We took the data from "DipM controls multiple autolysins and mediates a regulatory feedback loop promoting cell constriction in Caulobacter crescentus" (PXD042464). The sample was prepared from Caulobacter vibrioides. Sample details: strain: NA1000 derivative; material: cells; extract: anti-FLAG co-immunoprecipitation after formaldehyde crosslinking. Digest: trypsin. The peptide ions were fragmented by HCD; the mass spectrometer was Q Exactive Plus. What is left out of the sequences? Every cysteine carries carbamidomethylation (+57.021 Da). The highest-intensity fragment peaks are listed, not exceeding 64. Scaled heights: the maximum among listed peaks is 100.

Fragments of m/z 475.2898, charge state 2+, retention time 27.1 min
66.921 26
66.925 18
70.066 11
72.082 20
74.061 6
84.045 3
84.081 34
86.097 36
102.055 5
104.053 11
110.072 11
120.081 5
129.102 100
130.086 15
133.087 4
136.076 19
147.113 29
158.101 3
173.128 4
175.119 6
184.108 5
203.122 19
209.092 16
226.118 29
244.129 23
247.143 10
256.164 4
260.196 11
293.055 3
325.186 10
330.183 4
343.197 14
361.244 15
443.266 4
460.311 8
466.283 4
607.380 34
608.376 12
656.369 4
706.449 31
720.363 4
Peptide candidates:
1. DKVFVTLK | 0.99
Calculated mass: 948.5644 Da; Precursor error: +0.7 ppm; Explained intensity: 69%; Bonds covered: 6 of 7; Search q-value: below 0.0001; From protein: beta-glucosidase (CCNA_03149, A0A0H3CBJ4); Observed mass: 948.565 Da; Residues whose order the peaks leave open: D1-K2
Fragment annotation:
66.921 26 unassigned
66.925 18 unassigned
70.066 11 unassigned
72.082 20 Imm-V
74.061 6 Imm-T
84.045 3 unassigned
84.081 34 Imm-K-NH3
86.097 36 Imm-L/I
102.055 5 unassigned
104.053 11 unassigned
110.072 11 unassigned
120.081 5 Imm-F
129.102 100 y1-H2O
130.086 15 y1-NH3
133.087 4 unassigned
136.076 19 unassigned
147.113 29 y1
158.101 3 unassigned
173.128 4 unassigned
175.119 6 unassigned
184.108 5 unassigned
203.122 19 unassigned
209.092 16 unassigned
226.118 29 b2-H2O
244.129 23 b2
247.143 10 int VF
256.164 4 unassigned
260.196 11 y2
293.055 3 unassigned
325.186 10 b3-H2O
330.183 4 unassigned
343.197 14 b3
361.244 15 y3
443.266 4 unassigned
460.311 8 y4
466.283 4 prec-H2O 2+
607.380 34 y5
608.376 12 unassigned
656.369 4 unassigned
706.449 31 y6
720.363 4 unassigned